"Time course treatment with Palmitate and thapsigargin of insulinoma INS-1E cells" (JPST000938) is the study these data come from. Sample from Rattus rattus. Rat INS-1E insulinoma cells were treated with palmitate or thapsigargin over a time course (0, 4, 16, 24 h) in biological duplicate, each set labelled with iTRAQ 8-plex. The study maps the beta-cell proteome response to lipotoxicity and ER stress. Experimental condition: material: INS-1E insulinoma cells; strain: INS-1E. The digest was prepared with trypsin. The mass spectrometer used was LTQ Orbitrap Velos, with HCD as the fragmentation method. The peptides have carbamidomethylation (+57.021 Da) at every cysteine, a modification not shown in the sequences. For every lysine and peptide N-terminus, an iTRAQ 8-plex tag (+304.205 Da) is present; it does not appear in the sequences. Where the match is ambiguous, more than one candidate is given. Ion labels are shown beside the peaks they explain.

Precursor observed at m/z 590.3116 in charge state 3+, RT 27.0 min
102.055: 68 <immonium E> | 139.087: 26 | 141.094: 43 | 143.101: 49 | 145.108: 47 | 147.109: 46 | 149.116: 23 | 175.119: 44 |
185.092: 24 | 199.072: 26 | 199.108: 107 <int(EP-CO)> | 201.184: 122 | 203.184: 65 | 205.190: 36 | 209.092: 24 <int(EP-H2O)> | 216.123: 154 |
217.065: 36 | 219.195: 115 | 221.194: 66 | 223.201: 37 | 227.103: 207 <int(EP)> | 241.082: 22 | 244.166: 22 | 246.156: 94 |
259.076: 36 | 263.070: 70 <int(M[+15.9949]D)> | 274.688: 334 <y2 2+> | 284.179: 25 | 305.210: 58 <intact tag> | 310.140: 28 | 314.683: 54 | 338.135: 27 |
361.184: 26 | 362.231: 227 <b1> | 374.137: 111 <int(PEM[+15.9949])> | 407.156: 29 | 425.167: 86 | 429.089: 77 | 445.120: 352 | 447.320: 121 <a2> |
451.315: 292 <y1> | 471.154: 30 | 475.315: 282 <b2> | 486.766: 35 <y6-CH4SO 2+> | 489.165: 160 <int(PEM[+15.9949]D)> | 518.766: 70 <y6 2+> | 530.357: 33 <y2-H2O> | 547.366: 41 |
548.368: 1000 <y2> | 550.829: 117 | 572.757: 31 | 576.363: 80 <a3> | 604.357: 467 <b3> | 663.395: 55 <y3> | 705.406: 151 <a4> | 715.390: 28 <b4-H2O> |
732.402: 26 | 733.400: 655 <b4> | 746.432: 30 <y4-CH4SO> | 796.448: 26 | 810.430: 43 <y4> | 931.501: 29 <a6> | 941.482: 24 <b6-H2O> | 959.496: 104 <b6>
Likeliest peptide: GLEEPEM[+15.9949]DPK
P(correct): 0.99
Other possibilities: none close
Calculated monoisotopic mass: 1767.9174 Da
Error: -2.5 ppm
Cleavages seen: 8 of 9
Source protein: Heterogeneous nuclear ribonucleoprotein U-like protein 2 (Hnrnpul2, A6HZV0)
Position in protein: 508-517
Measured neutral mass: 1767.913 Da
Residues the ladder does not order: P5-E6